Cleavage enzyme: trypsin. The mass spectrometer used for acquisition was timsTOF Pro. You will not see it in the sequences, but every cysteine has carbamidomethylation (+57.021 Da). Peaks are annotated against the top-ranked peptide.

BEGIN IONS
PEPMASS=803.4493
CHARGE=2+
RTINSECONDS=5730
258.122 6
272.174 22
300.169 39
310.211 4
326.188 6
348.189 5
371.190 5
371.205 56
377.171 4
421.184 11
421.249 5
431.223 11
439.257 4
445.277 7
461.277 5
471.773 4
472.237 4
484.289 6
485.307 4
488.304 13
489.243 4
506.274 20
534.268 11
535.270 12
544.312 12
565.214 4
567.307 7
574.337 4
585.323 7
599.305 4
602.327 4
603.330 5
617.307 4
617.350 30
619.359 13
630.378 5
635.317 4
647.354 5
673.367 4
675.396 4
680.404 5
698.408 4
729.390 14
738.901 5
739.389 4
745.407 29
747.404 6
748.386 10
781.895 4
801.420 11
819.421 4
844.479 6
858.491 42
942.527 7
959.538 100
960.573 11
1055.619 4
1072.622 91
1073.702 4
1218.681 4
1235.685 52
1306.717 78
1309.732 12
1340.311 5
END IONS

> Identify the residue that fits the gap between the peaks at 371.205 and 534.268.
Gap of 163.063 observed, consistent with residue mass 163.063 for tyrosine (Y).

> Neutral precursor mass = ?
Mass (neutral) 1604.884 Da, computed as (m/z − 1.00728) × 2.

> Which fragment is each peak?
internal WA = 258.122, a2 = 272.174, b2 = 300.169, internal AYL = 348.189, internal IQE = 371.190, b3 = 371.205, internal WAY = 421.184, internal TIQE = 472.237, y4 = 488.304, a4 = 506.274, b4 = 534.268, y5 = 617.350, a5 = 619.359, b5 = 647.354, y6 = 745.407, y7 = 858.491, y8 = 959.538, y9 = 1072.622, y10 = 1235.685, y11 = 1306.717

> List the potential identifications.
{"LWAYLTIQELLDK": 0.99}

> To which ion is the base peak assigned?
m/z 959.538 represents y8, namely the last 8 residues (TIQELLDK), charge 1+.

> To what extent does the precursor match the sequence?
Error +1.7 ppm vs. calculated m/z 803.4480.